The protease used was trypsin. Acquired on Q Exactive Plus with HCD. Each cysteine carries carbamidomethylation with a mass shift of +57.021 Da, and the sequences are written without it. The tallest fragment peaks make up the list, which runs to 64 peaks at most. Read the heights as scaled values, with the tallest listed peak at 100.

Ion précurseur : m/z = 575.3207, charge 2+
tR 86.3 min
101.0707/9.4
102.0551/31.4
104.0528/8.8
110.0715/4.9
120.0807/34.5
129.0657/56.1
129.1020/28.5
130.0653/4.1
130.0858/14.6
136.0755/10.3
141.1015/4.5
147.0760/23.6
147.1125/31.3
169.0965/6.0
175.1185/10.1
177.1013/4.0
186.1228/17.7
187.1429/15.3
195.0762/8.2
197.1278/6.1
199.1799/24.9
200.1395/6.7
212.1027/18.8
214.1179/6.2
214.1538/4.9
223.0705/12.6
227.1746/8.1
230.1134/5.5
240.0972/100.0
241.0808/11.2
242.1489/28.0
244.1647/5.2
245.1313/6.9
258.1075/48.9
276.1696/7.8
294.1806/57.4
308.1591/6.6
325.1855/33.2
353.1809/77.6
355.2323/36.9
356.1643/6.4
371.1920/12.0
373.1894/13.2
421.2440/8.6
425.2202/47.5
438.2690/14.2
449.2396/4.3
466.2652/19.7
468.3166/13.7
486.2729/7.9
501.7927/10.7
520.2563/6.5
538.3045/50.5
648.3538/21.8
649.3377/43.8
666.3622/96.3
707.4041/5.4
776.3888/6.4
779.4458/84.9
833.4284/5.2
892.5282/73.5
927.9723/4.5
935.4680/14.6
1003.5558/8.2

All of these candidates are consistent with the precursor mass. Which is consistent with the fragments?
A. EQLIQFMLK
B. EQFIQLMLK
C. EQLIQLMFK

Candidate C, EQLIQLMFK. Matching the b and y ions to the spectrum gives 7 for A, 3 for B and 9 for C.

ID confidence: 99%
Fragment ions: 101.0707 is imm Q; 102.0551 is a1; 104.0528 is imm M; 120.0807 is imm F; 129.1020 is y1-18; 130.0858 is y1-17; 147.1125 is y1; 199.1799 is internal LI-28; 214.1538 is internal QL-28; 227.1746 is internal LI; 230.1134 is a2; 240.0972 is b2-18; 241.0808 is b2-17; 242.1489 is internal QL; 245.1313 is internal LM; 258.1075 is b2; 276.1696 is y2-18; 294.1806 is y2; 353.1809 is b3-18; 355.2323 is internal QLI; 371.1920 is b3; 373.1894 is internal QLM; 425.2202 is y3; 466.2652 is b4-18; 468.3166 is internal LIQL; 486.2729 is internal IQLM; 520.2563 is internal QLMF; 538.3045 is y4; 649.3377 is y5-17; 666.3622 is y5; 707.4041 is b6-18; 779.4458 is y6; 892.5282 is y7; 1003.5558 is y8-17